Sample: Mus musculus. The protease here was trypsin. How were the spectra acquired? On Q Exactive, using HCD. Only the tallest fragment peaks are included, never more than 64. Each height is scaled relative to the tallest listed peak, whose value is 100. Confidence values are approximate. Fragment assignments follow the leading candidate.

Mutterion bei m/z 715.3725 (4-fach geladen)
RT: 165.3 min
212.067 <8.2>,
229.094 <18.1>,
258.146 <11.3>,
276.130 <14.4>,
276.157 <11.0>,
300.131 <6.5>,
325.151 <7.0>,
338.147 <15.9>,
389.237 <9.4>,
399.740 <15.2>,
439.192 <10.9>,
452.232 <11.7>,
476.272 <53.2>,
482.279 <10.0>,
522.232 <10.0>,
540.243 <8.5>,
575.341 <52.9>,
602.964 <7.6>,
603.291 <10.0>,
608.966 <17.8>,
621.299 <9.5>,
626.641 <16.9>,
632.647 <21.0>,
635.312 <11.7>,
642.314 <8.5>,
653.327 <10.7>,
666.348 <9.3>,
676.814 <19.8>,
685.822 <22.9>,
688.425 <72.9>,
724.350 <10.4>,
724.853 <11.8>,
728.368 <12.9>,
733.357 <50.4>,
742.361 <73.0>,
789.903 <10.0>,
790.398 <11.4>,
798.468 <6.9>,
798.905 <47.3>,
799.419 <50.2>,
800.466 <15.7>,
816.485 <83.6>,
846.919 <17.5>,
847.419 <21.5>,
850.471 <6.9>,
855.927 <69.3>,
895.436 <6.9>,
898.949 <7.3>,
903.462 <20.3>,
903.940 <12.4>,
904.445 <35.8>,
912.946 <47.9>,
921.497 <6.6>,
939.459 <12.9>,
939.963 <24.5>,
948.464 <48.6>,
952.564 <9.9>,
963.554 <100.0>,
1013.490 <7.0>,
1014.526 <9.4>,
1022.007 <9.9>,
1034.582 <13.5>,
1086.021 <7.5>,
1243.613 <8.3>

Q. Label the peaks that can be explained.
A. y2 +EK at 276.157; y3 +I at 389.237; y4 +S at 476.272; y5 +V at 575.341; y6 +L at 688.425; y7 +Q at 816.485; y8 +F at 963.554; y8^2 at 482.279; y9 +A at 1034.582; b3 +EAH at 338.147; b4 +T at 439.192; b5 +T at 540.243; b6 +I at 653.327; b13^2 at 685.822; b14^2 +L at 742.361; b15^2 +I at 798.905; b16^2 +N at 855.927; b17^2 +N at 912.946; b17^3 at 608.966; b18^2 +A at 948.464; b18^3 at 632.647; b19^2 +F at 1022.007; b20^2 +Q at 1086.021; b20^3 at 724.350; y2-H2O at 258.146; y7-H2O at 798.468; y7-H2O^2 at 399.740; b5-H2O at 522.232; b6-H2O at 635.312; b13-H2O^2 at 676.814; b14-H2O^2 at 733.357; b15-H2O^2 at 789.903; b15-NH3^2 at 790.398; b16-H2O^2 at 846.919; b16-NH3^2 at 847.419; b17-H2O^2 at 903.940; b18-H2O^2 at 939.459; b18-NH3^2 at 939.963; b19-NH3^2 at 1013.490; internal NN at 229.094; internal NNA at 300.131

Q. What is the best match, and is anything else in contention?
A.
#1 EAHTTISSNDRASLINNAFQLVSIEK (0.99)

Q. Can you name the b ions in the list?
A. b3, b4, b5, b6, b13, b14, b15, b16, b17, b18, b19 and b20.

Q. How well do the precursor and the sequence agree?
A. Computed m/z 715.3715, giving +1.4 ppm error.

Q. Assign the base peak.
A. The ion at m/z 963.554 is y8, corresponding to the last 8 residues (FQLVSIEK), charge 1+.